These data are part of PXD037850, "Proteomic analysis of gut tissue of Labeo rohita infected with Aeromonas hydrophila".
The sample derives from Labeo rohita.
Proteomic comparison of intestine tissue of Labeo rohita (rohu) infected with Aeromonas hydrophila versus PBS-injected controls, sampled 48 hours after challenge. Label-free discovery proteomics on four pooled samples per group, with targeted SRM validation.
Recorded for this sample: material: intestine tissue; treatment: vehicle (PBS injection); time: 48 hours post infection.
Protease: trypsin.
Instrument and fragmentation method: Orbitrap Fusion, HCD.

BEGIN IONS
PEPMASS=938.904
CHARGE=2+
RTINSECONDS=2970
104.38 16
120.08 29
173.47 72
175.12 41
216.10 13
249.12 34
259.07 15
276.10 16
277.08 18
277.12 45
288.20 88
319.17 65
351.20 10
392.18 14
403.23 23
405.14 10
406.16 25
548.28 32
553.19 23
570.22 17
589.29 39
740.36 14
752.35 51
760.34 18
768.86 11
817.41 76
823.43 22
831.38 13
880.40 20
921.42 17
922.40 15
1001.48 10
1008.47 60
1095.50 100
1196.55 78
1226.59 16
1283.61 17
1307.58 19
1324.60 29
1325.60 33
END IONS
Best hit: FEEM(ox)QTSAGQYGEDLR - 0.99
Calculated mass: 1875.7945 Da
Explained intensity: 64%
Backbone bonds with an ion: 12 of 15
From protein: Keratin, type II cytoskeletal 8 (H4Q32_012268, A0ABQ8MPB2)
Measured neutral mass: 1875.793 Da
Order taken from the database: F1-E2, A8-G9, G12-E13
Peaks accounted for:
immonium F 120.08
y1 175.12
internal-SAG 216.10
a2 249.12
internal-EM(ox)-H2O 259.07
internal-M(ox)Q 276.10
internal-EM(ox) 277.08
b2 277.12
y2 288.20
y3 403.23
internal-EM(ox)Q 405.14
b3 406.16
b4 553.19
y5 589.29
y6 752.35
y7 880.40
y9 1008.47
y10 1095.50
y11 1196.55
y12-NH3 1307.58
y12 1324.60
y12 isotope 1325.60